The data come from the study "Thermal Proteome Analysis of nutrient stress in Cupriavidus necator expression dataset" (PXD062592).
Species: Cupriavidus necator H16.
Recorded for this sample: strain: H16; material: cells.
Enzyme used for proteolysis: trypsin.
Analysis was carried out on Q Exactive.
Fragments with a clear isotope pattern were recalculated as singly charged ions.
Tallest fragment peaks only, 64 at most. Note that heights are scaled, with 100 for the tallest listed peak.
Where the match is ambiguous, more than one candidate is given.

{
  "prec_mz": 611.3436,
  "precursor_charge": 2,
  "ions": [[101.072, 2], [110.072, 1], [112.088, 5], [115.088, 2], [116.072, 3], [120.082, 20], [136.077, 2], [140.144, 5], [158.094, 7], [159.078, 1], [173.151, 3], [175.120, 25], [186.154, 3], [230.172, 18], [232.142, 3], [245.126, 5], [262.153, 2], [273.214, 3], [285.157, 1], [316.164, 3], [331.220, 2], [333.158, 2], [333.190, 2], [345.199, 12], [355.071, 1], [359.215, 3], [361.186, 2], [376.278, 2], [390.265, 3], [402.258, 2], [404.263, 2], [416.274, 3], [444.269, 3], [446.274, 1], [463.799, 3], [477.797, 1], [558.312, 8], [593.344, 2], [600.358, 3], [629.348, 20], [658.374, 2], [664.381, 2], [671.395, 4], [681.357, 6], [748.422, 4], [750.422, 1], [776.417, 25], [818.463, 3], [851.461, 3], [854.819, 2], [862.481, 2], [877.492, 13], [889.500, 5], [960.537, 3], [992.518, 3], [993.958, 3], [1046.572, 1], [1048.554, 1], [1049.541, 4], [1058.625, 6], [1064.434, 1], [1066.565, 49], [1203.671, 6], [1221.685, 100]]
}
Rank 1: [TMT6plex]-DVNAFIASR
Confidence: 0.99
PTMs: a TMT 6/10/11-plex tag on the N-terminus
Elemental formula: C51[13C]4H89N14[15N]O16
Error: +0.8 ppm
Explained intensity: 66%
Bonds covered: 8 of 8
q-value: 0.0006
Protein match: Helix-turn-helix XRE-family like protein (H16_B1672, Q0K0L7)
Protein positions: 78-86
Observed mass: 1220.673 Da
Assignments:
* 112.09 = imm R-NH3
* 120.08 = imm F
* 158.09 = y1-NH3
* 175.12 = y1
* 230.17 = intact tag
* 245.13 = y2-NH3
* 262.15 = y2
* 285.16 = int. VNA
* 316.16 = y3-NH3
* 333.16 = int. NAF
* 333.19 = y3
* 345.20 = b1
* 416.27 = a2
* 444.27 = b2
* 446.27 = y4
* 558.31 = b3
* 593.34 = y5
* 629.35 = b4
* 664.38 = y6
* 748.42 = a5
* 776.42 = b5
* 877.49 = y8
* 889.50 = b6
* 960.54 = b7
* 1221.69 = precursor